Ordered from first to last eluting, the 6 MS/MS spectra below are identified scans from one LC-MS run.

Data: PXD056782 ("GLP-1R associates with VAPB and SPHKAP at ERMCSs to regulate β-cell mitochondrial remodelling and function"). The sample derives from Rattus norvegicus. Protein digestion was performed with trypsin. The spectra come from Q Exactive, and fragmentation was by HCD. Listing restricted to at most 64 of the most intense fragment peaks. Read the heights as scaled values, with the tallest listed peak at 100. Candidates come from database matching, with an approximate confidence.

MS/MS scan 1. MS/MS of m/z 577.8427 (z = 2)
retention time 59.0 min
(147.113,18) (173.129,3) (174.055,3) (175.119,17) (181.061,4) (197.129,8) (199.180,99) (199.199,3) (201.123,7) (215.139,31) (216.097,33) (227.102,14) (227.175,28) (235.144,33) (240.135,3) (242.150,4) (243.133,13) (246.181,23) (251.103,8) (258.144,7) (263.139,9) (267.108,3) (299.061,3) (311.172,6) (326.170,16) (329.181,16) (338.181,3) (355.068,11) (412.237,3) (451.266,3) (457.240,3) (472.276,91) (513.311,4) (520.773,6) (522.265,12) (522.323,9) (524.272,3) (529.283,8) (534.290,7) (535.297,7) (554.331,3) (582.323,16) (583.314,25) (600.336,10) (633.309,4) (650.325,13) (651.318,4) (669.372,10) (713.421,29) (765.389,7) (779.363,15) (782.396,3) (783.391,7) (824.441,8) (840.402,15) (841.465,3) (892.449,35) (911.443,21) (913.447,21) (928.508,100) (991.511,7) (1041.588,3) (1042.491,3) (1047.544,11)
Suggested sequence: LISQIQPEVK
Confidence: 99%
Other possibilities: n/a
Assigned peaks: 928.508 [y8], 199.180 [a2], 472.276 [y4], 216.097 [internal-SQ], 713.421 [y6], 227.175 [b2], 246.181 [y2], 147.113 [y1], 582.323 [y5-H2O], 326.170 [internal-PEV], 329.181 [internal-ISQ], 227.102 [internal-PE], 600.336 [y5], 201.123 [internal-IS], 311.172 [internal-ISQ-H2O], 242.150 [internal-QI], 457.240 [internal-SQIQ], 173.129 [internal-IS-CO], 1041.588 [y9], 412.237 [y7-H2O^2+]

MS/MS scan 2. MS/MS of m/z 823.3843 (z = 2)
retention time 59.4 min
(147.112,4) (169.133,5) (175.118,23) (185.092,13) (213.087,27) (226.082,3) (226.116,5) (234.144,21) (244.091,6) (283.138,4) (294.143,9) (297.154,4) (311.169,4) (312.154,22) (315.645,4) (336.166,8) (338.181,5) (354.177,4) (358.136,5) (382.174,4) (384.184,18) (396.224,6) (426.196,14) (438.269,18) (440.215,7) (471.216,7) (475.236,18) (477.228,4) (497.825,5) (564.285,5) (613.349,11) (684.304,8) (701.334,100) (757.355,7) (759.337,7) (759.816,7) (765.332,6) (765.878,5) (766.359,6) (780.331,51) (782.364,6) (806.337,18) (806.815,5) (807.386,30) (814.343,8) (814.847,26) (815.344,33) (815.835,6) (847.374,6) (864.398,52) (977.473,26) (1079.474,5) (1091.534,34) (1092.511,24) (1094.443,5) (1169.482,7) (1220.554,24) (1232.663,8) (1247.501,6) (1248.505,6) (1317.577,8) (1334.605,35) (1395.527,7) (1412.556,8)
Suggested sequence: DPVNENLYPEHYR
Confidence: 99%
Other possibilities: n/a
Assigned peaks: 701.334 [y5], 864.398 [y6], 1334.605 [y10], 1091.534 [y8], 213.087 [b2], 977.473 [y7], 1220.554 [y9], 175.118 [y1], 312.154 [b3], 475.236 [y3], 426.196 [b4], 185.092 [a2], 294.143 [b3-H2O], 1317.577 [y10-NH3], 684.304 [y5-NH3], 440.215 [internal-PVNE], 471.216 [internal-NENL], 757.355 [y12-NH3^2+], 847.374 [y6-NH3], 765.332 [b7-NH3], 244.091 [internal-NE], 782.364 [b7], 765.878 [y12^2+], 358.136 [internal-NEN], 338.181 [y2], 311.169 [internal-PVN], 226.082 [internal-NE-H2O]

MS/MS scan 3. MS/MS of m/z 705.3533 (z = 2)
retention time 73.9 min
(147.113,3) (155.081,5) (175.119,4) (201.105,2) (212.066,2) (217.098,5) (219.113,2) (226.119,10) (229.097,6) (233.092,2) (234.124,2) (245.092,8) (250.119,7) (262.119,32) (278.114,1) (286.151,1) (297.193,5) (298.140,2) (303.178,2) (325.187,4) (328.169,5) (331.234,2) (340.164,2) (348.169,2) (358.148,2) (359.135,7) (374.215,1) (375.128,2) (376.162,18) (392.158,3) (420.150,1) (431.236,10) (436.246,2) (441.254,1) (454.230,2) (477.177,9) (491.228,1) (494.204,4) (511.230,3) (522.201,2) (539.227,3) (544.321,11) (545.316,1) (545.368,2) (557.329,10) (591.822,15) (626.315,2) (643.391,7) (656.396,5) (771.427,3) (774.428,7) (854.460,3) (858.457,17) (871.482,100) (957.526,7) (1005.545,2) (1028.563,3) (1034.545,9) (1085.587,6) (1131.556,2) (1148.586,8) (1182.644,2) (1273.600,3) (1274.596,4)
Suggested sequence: FNNYPMVLGAQR
Confidence: 99%
Other possibilities: n/a
Assigned peaks: 871.482 [y8], 262.119 [b2], 376.162 [b3], 544.321 [y5], 431.236 [y4], 1034.545 [y9], 1148.586 [y10], 245.092 [b2-NH3], 774.428 [y7], 250.119 [internal-NY-CO], 643.391 [y6], 359.135 [b3-NH3], 328.169 [internal-PMV], 175.119 [y1], 854.460 [y8-NH3], 511.230 [a4], 539.227 [b4], 392.158 [internal-NNY], 436.246 [y8^2+], 234.124 [a2], 348.169 [a3], 1131.556 [y10-NH3], 522.201 [b4-NH3], 303.178 [y2], 358.148 [b3-H2O], 286.151 [y2-NH3], 278.114 [internal-NY], 374.215 [y3], 441.254 [internal-PMVL]

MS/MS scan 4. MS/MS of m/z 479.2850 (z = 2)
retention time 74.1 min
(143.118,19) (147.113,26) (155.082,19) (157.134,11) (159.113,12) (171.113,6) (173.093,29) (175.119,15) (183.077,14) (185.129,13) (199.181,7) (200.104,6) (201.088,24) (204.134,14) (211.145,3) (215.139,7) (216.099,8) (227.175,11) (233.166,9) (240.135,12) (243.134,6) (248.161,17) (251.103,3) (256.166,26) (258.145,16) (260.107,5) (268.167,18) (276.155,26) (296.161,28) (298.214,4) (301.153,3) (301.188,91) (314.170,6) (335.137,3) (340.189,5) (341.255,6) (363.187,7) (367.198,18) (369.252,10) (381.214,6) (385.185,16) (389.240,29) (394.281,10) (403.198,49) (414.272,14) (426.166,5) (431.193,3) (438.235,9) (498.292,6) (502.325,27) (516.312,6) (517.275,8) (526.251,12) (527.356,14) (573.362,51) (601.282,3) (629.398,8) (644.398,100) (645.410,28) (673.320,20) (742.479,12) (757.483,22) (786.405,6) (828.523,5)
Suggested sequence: EAIAALLEK
Confidence: 99%
Other possibilities: n/a
Assigned peaks: 644.398 [y6], 573.362 [y5], 173.093 [a2], 389.240 [y3], 296.161 [b3-H2O], 502.325 [y4], 276.155 [y2], 147.113 [y1], 256.166 [internal-AIA], 201.088 [b2], 757.483 [y7], 367.198 [b4-H2O], 258.145 [y2-H2O], 183.077 [b2-H2O], 185.129 [internal-AI], 157.134 [internal-AI-CO], 227.175 [internal-LL], 369.252 [internal-IAAL], 438.235 [b5-H2O], 215.139 [internal-LE-CO], 199.181 [internal-LL-CO], 243.134 [internal-LE], 314.170 [b3], 828.523 [y8], 298.214 [internal-ALL]

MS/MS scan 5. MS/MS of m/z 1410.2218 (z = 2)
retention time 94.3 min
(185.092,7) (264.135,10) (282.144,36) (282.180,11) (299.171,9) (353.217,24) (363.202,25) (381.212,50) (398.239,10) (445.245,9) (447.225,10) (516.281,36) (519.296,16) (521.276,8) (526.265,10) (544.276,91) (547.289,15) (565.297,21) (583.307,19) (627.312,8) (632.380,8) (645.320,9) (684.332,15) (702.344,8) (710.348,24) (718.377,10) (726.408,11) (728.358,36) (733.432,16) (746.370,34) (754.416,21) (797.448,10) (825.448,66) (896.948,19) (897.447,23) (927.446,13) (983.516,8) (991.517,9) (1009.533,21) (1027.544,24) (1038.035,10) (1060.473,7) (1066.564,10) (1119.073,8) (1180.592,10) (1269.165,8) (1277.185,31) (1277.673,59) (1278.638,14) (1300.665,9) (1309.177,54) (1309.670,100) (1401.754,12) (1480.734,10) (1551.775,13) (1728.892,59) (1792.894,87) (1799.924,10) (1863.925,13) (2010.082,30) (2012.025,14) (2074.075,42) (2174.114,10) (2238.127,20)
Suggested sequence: TTPPSVYPLAPGSAAQTNSM(+15.99)VTLGCLVK
Confidence: 90%
Other possibilities: n/a
Assigned peaks: 1309.670 [y26^2+ isotope], 544.276 [internal-PPSVY], 1792.894 [y18], 1728.892 [y18-CH4SO], 1309.177 [y26^2+], 381.212 [internal-PPSV], 2074.075 [y21], 282.144 [b3-H2O], 728.358 [b7-H2O], 746.370 [b7], 1027.544 [b10], 897.447 [y18^2+ isotope], 1009.533 [b10-H2O], 565.297 [b6-H2O], 583.307 [b6], 896.948 [y18^2+], 519.296 [y5], 733.432 [y7], 1551.775 [y15], 1863.925 [y19], 282.180 [internal-PLA], 1799.924 [y19-CH4SO], 718.377 [a7], 1480.734 [y14], 1180.592 [y11], 447.225 [internal-PSVY], 1066.564 [y10], 1300.665 [y26-NH3^2+], 445.245 [y4-NH3], 1119.073 [y22^2+], 632.380 [y6], 185.092 [b2-H2O]

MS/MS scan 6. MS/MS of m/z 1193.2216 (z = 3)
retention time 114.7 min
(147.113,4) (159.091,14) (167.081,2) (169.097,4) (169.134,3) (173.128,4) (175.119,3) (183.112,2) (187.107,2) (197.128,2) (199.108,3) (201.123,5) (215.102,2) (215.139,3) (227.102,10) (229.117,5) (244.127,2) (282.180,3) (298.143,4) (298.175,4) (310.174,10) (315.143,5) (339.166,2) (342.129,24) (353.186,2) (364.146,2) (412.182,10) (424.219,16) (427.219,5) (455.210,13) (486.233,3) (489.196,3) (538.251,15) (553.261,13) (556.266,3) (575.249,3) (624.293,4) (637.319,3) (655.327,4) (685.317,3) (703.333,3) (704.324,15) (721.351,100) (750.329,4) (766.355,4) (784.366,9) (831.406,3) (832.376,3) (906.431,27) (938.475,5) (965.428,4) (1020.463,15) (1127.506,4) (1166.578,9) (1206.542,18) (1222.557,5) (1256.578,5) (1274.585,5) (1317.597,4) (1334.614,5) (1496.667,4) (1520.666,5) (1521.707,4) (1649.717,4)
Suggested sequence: VSLTCM(+15.99)ITDFFPEDITVEWQWNGQPAENYK
Confidence: 90%
Other possibilities: n/a
Assigned peaks: 721.351 [y6], 906.431 [y8], 342.129 [internal-PED], 1206.542 [y10], 424.219 [y3], 1020.463 [y9], 704.324 [y6-NH3], 159.091 [Imm-W], 553.261 [y4], 455.210 [internal-PEDI], 227.102 [internal-PE], 310.174 [y2], 412.182 [internal-PAEN], 1274.585 [b11], 1256.578 [b11-H2O], 201.123 [internal-SL], 229.117 [internal-DI], 1334.614 [y11], 1520.666 [y12], 315.143 [internal-WQ], 1649.717 [y13], 173.128 [internal-SL-CO], 1317.597 [y11-NH3], 1127.506 [b10], 147.113 [y1], 169.097 [b2-H2O], 624.293 [y5], 655.327 [internal-PEDITV], 215.139 [internal-LT], 703.333 [y6-H2O], 832.376 [y7-NH3], 489.196 [internal-FPED], 831.406 [y7-H2O], 282.180 [b3-H2O], 486.233 [b5-H2O], 199.108 [internal-PE-CO], 187.107 [b2], 197.128 [internal-LT-H2O], 183.112 [internal-SL-H2O]